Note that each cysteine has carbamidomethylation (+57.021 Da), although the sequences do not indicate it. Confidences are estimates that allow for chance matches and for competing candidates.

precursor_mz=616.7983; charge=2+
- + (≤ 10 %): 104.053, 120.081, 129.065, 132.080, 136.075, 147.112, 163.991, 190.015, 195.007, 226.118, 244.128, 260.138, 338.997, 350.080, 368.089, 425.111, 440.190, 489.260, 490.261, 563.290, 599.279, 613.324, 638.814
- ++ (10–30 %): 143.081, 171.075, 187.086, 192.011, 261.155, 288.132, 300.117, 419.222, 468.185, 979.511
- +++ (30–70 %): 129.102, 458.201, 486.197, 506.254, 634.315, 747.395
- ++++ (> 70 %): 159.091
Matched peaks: y1 +K 147.112 | y2 +N 261.155 | y4 +GT 419.222 | y5 +S 506.254 | y6 +Q 634.315 | y7 +L 747.395 | b3 +(-17.03)-QST 300.117 | b4 +W 486.197 | b5 +L 599.279 | y1-H2O 129.102 | y2-NH3 244.128 | b4-H2O 468.185 | a2 171.075 | a4 458.201 | internal-TW-CO 260.138 | internal-TW 288.132 | imm W 159.091
Potential peptides:
1. (-17.03)-QSTWLQSGTNK (very high)
Chemical formula: C53H81N15O19
Error: -1.0 ppm
Share of listed intensity explained: 69%
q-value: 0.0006
Organism: Brugia malayi
Observed mass: 1231.582 Da
Order taken from the database: Q1-T3, G8-T9

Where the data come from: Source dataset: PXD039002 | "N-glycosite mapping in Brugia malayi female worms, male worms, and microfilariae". Source species: Brugia malayi. Sample details: material: whole worms; time: adult female; treatment: PNGase F deglycosylation in 18O water; extract: total tryptic peptides (no enrichment). The digest was prepared with trypsin. Spectra were acquired by HCD fragmentation; the instrument was Q Exactive.